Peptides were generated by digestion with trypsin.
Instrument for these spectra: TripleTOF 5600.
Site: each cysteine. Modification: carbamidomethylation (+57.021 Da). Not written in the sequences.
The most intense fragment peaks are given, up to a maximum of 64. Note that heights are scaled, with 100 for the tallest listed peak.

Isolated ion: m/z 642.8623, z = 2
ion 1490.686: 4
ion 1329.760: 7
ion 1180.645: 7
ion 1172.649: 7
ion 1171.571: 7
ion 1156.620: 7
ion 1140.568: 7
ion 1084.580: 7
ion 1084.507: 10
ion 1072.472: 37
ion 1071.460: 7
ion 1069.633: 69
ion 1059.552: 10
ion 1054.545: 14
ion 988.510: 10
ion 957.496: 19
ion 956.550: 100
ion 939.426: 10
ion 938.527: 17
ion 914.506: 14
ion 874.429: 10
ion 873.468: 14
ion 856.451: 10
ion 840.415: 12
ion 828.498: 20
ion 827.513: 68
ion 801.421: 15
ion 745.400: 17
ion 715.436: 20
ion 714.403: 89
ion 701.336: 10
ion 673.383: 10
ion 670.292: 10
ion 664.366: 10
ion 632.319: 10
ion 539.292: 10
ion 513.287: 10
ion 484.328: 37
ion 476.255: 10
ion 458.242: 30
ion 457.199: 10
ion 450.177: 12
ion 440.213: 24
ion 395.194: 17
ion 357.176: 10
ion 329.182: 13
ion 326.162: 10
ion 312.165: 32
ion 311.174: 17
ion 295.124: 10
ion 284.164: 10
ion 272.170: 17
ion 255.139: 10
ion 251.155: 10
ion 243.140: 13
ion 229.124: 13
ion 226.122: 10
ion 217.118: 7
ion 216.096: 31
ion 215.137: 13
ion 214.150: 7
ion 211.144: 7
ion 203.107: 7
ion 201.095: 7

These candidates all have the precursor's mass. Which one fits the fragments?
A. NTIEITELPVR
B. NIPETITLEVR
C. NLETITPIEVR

NTIEITELPVR (A).

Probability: 99%
Peaks accounted for: y4 = 484.328, y6 = 714.403, y7 = 827.513, y8 = 956.550, y9 = 1069.633, b2 = 216.096, b3 = 329.182, b8 = 914.506, y8-H2O = 938.527, b3-H2O = 311.174, b4-H2O = 440.213, int. LP = 211.144